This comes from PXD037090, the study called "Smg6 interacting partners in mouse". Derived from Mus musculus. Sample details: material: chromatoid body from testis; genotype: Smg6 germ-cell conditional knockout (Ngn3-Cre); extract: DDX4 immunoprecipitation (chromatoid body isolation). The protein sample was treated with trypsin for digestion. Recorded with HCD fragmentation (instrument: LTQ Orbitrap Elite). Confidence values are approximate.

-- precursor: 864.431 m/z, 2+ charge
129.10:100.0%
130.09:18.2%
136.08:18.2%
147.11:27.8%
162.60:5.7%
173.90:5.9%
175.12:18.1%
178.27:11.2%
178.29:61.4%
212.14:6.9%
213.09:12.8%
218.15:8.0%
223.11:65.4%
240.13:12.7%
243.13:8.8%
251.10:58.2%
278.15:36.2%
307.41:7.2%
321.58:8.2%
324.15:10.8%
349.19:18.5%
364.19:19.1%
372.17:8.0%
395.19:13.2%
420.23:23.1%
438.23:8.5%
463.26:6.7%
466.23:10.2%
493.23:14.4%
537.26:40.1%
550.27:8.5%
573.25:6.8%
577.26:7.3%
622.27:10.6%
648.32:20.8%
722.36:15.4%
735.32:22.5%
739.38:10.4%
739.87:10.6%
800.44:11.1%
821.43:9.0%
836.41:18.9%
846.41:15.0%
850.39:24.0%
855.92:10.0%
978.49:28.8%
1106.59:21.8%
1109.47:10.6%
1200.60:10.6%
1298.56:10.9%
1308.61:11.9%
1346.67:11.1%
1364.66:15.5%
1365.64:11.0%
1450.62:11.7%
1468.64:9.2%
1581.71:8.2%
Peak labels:
| m/z | ion |
|---|---|
| 147.11 | y1+ |
| 278.15 | y2+ |
| 349.19 | y3+ |
| 420.23 | y4+ |
| 850.39 | y8+ |
| 978.49 | y9+ |
| 1106.59 | y10+ |
| 1364.66 | y12+ |
| 739.38 | y13++ |
| 251.10 | b2+ |
| 364.19 | b3+ |
| 493.23 | b4+ |
| 622.27 | b5+ |
| 1308.61 | b11+ |
| 129.10 | y1-H2O+ |
| 130.09 | y1-NH3+ |
| 223.11 | a2+ |
| 243.13 | int. IE |
| 372.17 | int. IEE |
| 136.08 | imm Y |
| 739.87 | y13++ isotope |
Proposed peptides: {"SYIEEKKSDLDAAMK": 0.99}
Modified residues: none
Calculated monoisotopic mass: 1726.8448 Da
Explained intensity: 54%
From protein: RING finger protein 17 (Rnf17, Q99MV7)
Protein positions: 223-237
Order taken from the database: S1-Y2, S8-D11